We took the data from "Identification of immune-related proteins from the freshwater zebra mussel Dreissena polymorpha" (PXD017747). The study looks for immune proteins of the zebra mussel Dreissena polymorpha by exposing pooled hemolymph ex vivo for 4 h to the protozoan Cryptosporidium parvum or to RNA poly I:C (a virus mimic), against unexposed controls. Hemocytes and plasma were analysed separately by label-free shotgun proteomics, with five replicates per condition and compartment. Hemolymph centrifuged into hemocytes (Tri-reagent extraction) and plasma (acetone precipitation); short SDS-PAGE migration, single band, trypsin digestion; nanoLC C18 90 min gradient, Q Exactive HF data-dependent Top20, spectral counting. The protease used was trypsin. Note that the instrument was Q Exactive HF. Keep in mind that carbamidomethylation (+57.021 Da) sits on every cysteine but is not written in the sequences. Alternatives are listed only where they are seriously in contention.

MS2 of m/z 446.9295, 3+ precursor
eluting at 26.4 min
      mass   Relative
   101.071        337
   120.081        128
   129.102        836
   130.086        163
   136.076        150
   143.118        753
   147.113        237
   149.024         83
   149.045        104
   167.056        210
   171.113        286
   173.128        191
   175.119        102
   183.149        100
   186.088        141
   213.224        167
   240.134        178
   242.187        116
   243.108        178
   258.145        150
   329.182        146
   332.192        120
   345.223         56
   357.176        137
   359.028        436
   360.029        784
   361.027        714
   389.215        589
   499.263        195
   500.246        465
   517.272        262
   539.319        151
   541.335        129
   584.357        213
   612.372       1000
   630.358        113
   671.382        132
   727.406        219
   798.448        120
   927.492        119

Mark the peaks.
- y1 +R, 175.119
- y4 +VNE, 517.272
- y5 +L, 630.358
- y6 +P, 727.406
- b2 +KE, 258.145
- b5 +LLQ, 612.372
- y4-H2O, 499.263
- y4-NH3, 500.246
- b2-H2O, 240.134
- Q immonium, 101.071

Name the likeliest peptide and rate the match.
KELLQPLVNER [secure]